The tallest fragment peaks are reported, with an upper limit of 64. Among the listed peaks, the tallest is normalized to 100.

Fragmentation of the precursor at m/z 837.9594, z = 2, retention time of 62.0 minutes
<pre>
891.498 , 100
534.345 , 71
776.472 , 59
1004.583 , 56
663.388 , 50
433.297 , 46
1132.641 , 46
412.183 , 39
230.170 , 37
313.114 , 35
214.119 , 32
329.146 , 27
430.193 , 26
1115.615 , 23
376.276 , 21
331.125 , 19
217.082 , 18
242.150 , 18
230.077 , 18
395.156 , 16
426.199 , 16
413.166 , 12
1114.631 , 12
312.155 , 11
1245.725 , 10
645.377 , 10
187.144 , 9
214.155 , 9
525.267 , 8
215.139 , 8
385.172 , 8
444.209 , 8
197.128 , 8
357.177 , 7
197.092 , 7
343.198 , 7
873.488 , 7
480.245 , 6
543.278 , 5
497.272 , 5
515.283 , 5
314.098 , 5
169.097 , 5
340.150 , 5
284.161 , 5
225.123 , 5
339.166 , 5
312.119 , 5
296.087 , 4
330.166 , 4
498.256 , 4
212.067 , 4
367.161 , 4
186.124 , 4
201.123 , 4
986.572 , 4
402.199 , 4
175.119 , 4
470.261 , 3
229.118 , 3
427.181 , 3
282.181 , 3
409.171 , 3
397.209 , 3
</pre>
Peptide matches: {"VNDTIQIDLETGK[TMT6plex]": "99%"}
Mods: a TMT 6/10/11-plex tag on K13 | Molecular formula: C69[13C]4H124N17[15N]O26 | Precursor error: +0.2 ppm | Species: Homo sapiens | Residues whose order the peaks leave open: V1-N2
Peak identities:
891.498 → y6
534.345 → y3
776.472 → y5
1004.583 → y7
663.388 → y4
433.297 → y2
1132.641 → y8
412.183 → b4-H2O
230.170 → whole tag
313.114 → internal NDT-H2O
214.119 → b2
329.146 → b3
430.193 → b4
1115.615 → y8-NH3
376.276 → y1
331.125 → internal NDT
217.082 → internal DT
242.150 → internal IQ
230.077 → internal ND
413.166 → b4-NH3
1114.631 → y8-H2O
312.155 → internal DTI-H2O
1245.725 → y9
645.377 → y4-H2O
187.144 → internal TI-CO
214.155 → internal IQ-CO
525.267 → b5-H2O
215.139 → internal TI
444.209 → internal NDTI
197.128 → internal TI-H2O
357.177 → internal QID
197.092 → b2-NH3
343.198 → internal TIQ
873.488 → y6-H2O
543.278 → b5
515.283 → a5
312.119 → b3-NH3
330.166 → internal DTI
186.124 → a2
201.123 → internal ID-CO
986.572 → y7-H2O
402.199 → a4
470.261 → internal IQID
229.118 → internal ID

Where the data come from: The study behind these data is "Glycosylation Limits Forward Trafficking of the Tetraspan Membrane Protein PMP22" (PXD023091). Sample origin: Homo sapiens. Protein digestion was performed with trypsin. The method of fragmentation was HCD.